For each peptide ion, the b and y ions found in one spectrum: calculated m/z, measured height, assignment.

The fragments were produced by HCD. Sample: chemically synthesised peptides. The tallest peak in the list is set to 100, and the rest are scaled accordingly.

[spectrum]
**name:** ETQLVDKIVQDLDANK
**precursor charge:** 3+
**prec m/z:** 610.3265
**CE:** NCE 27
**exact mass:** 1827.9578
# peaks
147.113:6.08 = y1
231.098:8.01 = b2
261.156:5.96 = y2
280.656:1.22 = y5²⁺
332.193:11.98 = y3
359.156:8.96 = b3
402.198:5.60 = y7²⁺
407.719:0.65 = b7²⁺
447.220:14.05 = y4
451.733:6.61 = y8²⁺
464.261:1.68 = b8²⁺
472.240:6.35 = b4
508.275:1.27 = y9²⁺
513.795:0.87 = b9²⁺
560.304:14.84 = y5
571.309:4.55 = b5
572.322:15.33 = y10²⁺
577.824:0.67 = b10²⁺
629.836:73.78 = y11²⁺
635.338:1.09 = b11²⁺
675.331:38.13 = y6
679.370:100.00 = y12²⁺
686.336:1.38 = b6
735.912:84.96 = y13²⁺
799.941:31.49 = y14²⁺
803.389:47.36 = y7
814.430:4.37 = b7
850.465:3.47 = y15²⁺
902.458:28.00 = y8
927.515:10.81 = b8
1015.542:10.56 = y9
1026.583:4.05 = b9
1143.637:1.35 = y10
1258.664:1.60 = y11
1357.732:1.02 = y12

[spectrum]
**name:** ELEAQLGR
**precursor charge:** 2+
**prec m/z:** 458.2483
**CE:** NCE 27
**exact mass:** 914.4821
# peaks
175.119:5.69 = y1
232.140:62.79 = y2
237.145:3.09 = y4²⁺
243.134:20.14 = b2
272.664:3.88 = y5²⁺
337.185:2.09 = y6²⁺
345.224:68.26 = y3
372.177:4.29 = b3
393.727:3.28 = y7²⁺
473.283:59.72 = y4
544.320:95.90 = y5
571.272:0.33 = b5
673.363:100.00 = y6
684.356:0.62 = b6
786.447:3.02 = y7

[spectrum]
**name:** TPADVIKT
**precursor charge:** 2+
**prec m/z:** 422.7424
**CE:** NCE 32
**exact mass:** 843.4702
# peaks
120.066:27.32 = y1
199.108:22.50 = b2
230.660:0.20 = y4²⁺
248.160:43.82 = y2
270.145:6.87 = b3
361.245:10.97 = y3
363.213:31.69 = b7²⁺
372.219:100.00 = y7²⁺
385.172:26.83 = b4
460.313:7.14 = y4
484.240:30.00 = b5
575.340:16.08 = y5
597.324:4.98 = b6
646.377:27.61 = y6
725.419:2.12 = b7
743.430:11.78 = y7

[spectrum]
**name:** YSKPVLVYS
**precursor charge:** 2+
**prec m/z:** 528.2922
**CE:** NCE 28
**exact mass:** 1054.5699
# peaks
106.050:6.29 = y1
251.103:19.53 = b2
269.113:100.00 = y2
288.163:0.21 = b5²⁺
344.705:4.37 = b6²⁺
368.182:1.31 = y3
379.198:5.12 = b3
394.239:2.44 = b7²⁺
476.250:0.78 = b4
481.266:0.25 = y4
575.319:6.06 = b5
677.387:1.22 = y6
688.403:32.13 = b6
787.471:44.43 = b7
805.482:3.12 = y7
892.514:2.32 = y8
950.535:1.33 = b8

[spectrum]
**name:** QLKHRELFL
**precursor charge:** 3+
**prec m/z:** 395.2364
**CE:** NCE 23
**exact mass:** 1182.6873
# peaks
132.102:93.60 = y1
242.150:3.99 = b2
279.170:15.62 = y2
396.727:3.23 = b6²⁺
407.732:3.24 = y6²⁺
453.269:32.76 = b7²⁺
471.780:5.91 = y7²⁺
526.804:100.00 = b8²⁺
528.322:8.81 = y8²⁺
677.398:3.54 = y5
814.457:2.42 = y6
905.532:1.17 = b7

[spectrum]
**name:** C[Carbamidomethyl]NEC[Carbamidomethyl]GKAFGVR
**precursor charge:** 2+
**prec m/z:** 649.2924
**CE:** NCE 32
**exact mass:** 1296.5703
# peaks
175.119:39.77 = y1
274.187:4.75 = y2
275.081:61.96 = b2
331.209:37.16 = y3
367.719:2.29 = y7²⁺
404.123:52.78 = b3
447.734:21.86 = y8²⁺
478.277:46.85 = y4
512.256:15.80 = y9²⁺
549.314:100.00 = y5
564.154:6.18 = b4
569.277:29.98 = y10²⁺
621.176:5.20 = b5
677.409:20.75 = y6
734.431:84.81 = y7
749.271:3.38 = b6
820.308:7.94 = b7
894.461:94.92 = y8
967.376:5.23 = b8
1023.504:67.63 = y9
1123.466:2.50 = b10
1137.547:9.09 = y10